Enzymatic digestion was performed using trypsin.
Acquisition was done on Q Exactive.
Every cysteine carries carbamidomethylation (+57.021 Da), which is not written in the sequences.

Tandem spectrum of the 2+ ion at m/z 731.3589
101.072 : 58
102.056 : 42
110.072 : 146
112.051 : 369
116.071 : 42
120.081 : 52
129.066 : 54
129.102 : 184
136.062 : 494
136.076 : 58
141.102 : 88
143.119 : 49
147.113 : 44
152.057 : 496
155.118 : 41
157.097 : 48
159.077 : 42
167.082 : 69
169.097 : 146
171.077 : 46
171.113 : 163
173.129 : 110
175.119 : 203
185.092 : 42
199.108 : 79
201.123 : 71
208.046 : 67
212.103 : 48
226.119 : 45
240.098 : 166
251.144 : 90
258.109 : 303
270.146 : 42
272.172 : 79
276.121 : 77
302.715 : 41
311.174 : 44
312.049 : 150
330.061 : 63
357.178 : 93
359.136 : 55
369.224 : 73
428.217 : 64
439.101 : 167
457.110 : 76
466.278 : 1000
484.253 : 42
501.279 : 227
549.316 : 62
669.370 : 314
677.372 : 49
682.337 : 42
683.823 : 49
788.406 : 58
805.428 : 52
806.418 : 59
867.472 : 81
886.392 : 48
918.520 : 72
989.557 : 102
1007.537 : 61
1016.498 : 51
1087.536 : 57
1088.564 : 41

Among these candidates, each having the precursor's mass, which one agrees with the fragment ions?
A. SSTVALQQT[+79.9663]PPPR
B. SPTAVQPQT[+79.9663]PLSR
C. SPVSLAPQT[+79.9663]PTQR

Answer: A
How many b and y ions match? 7 for A, 3 for B and 3 for C.

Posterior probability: 99%
Interpreted peaks:
101.072: imm. Q
175.119: y1
258.109: b3-H2O
272.172: y2
276.121: b3
357.178: b4-H2O
369.224: y3
428.217: b5-H2O
466.278: y4
549.316: y5-H3PO4
669.370: b7-H2O
677.372: y6-H3PO4
805.428: y7-H3PO4
886.392: y7-NH3
918.520: y8-H3PO4
989.557: y9-H3PO4
1016.498: y8
1087.536: y9